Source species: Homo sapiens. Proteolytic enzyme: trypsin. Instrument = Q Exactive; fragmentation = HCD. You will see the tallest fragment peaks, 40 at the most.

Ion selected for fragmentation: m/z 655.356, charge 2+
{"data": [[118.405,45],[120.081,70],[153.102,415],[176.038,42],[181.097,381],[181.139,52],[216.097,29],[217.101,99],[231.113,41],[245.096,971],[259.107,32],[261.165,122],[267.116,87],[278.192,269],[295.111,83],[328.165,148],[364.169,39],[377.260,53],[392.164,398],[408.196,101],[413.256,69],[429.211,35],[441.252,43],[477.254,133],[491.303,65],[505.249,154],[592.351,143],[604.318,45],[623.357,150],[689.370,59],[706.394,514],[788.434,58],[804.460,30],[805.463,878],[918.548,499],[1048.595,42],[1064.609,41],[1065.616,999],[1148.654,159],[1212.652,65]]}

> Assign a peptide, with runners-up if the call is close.
PM(+15.99)FIVNTNVPR(+6.02) 99%

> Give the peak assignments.
y1 (181.14), y2 (278.19), y3 (377.26), y4 (491.30), y5 (592.35), y6 (706.39), y7 (805.46), y8 (918.55), y9 (1065.62), y10 (1212.65), b2 (245.10), b3 (392.16), b4 (505.25), b5 (604.32), y2-NH3 (261.17), y6-NH3 (689.37), y7-NH3 (788.43), y9-NH3 (1048.60), y10-CH4SO (1148.65), b2-CH4SO (181.10), b3-CH4SO (328.17), b4-CH4SO (441.25), a2 (217.10), a3 (364.17), a4 (477.25), prec-CH4SO^2+ (623.36), internal NT (216.10), internal M(+15.99)F-CO (267.12), internal M(+15.99)F (295.11), internal M(+15.99)FI (408.20), internal VNTN (429.21), Imm-F (120.08)